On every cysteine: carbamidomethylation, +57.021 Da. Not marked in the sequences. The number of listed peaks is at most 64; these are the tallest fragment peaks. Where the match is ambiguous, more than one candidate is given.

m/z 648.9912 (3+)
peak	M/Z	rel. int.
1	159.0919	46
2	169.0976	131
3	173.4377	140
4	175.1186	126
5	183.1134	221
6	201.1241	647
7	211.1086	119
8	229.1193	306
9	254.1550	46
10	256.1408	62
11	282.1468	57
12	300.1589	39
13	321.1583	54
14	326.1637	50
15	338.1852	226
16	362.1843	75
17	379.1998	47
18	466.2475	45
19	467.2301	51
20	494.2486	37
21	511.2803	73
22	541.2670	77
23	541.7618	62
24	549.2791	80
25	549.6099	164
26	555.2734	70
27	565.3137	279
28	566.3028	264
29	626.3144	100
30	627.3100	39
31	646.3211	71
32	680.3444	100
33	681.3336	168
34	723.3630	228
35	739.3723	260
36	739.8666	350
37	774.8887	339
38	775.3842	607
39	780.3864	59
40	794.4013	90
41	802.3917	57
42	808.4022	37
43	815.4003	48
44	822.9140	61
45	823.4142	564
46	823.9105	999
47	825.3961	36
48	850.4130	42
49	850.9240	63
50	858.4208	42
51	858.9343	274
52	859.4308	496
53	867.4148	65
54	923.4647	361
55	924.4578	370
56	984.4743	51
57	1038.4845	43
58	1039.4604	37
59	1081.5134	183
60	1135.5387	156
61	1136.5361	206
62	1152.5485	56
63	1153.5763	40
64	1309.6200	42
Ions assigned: 175.1186 y1 +R | 338.1852 y2 +Y | 466.2475 y3 +Q | 565.3137 y4 +V | 680.3444 y5 +D | 923.4647 y8 +GSV | 1038.4845 y9 +N(deam) | 1135.5387 y10 +P | 646.3211 y11 2+ +R | 739.3723 y12 2+ +W | 774.8887 y13 2+ +A | 823.4142 y14 2+ +P | 549.2791 y14 3+ | 858.9343 y15 2+ +A | 229.1193 b2 +EV | 300.1589 b3 +A | 321.1583 y2-NH3 | 850.4130 y15-NH3 2+ | 211.1086 b2-H2O | 282.1468 b3-H2O | 379.1998 b4-H2O | 201.1241 a2 | 169.0976 AP internal | 511.2803 PAWR internal | 555.2734 WRPN(deam) internal | 723.3630 PAWRPN(deam) internal | 159.0919 W immonium | 775.3842 y13 2+ 13C | 823.9105 y14 2+ 13C | 859.4308 y15 2+ 13C | 1136.5361 y10 13C
Best hit: EVAPAWRPN(deam)GSVDVQYR [weak, 60%]; or EVAPAWRPNGSVDVQ(deam)YR [weak, 40%]
Source protein: Major outer membrane protein (HMPREF0397_1003, D5RCR8) | Location: 49-65 | Protein's organism: Fusobacterium nucleatum | Neutral mass: 1943.952 Da

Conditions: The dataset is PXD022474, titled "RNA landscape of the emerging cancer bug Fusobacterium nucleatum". The origin of the sample is Fusobacterium nucleatum subsp. nucleatum ATCC 23726. Experimental condition: strain: ATCC 23726. Digestion protease: trypsin. Instrument: Orbitrap Fusion (fragmentation by HCD).